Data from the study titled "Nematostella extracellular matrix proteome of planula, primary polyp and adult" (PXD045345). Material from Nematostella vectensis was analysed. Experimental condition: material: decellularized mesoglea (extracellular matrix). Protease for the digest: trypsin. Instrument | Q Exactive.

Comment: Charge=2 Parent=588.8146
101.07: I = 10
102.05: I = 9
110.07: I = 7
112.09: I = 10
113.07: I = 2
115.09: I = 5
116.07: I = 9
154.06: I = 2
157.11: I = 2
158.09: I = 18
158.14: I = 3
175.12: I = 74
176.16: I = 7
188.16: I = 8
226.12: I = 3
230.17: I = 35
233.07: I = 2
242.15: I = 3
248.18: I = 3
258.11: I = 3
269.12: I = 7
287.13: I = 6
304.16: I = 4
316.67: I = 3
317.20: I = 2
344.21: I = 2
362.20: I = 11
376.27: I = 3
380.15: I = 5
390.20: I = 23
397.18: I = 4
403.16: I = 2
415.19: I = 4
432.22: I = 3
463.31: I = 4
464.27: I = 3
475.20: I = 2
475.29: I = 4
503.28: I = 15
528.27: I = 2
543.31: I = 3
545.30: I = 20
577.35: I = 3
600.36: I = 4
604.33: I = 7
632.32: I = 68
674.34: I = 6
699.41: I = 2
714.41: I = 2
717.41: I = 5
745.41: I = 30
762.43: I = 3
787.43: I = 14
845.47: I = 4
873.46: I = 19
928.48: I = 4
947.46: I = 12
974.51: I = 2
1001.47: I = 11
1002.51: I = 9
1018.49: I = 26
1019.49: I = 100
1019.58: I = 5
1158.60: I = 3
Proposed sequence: [TMT6plex]-C[Carbamidomethyl]LEIQER (99%)
Molecular formula: C46[13C]4H86N13[15N]O16S; Error: -2.1 ppm; Intensity explained: 61%; Backbone bonds with an ion: 6 of 6; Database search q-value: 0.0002; Protein match: ADF-H domain-containing protein (NEMVEDRAFT_v1g236923, A7S4X7); Organism: Nematostella vectensis; Neutral mass: 1175.615 Da; Order not shown by the fragments: none
Matched peaks: 101.07 Imm-Q | 102.05 Imm-E | 112.09 Imm-R-NH3 | 157.11 y1-H2O | 158.09 y1-NH3 | 175.12 y1 | 230.17 cleaved tag | 242.15 internal IQ | 258.11 internal QE | 287.13 y2-NH3 | 304.16 y2 | 362.20 a1 | 390.20 b1 | 415.19 y3-NH3 | 432.22 y3 | 475.29 a2 | 503.28 b2 | 528.27 y4-NH3 | 545.30 y4 | 604.33 a3 | 632.32 b3 | 674.34 y5 | 717.41 a4 | 745.41 b4 | 787.43 y6 | 845.47 a5 | 873.46 b5 | 974.51 a6 | 1002.51 b6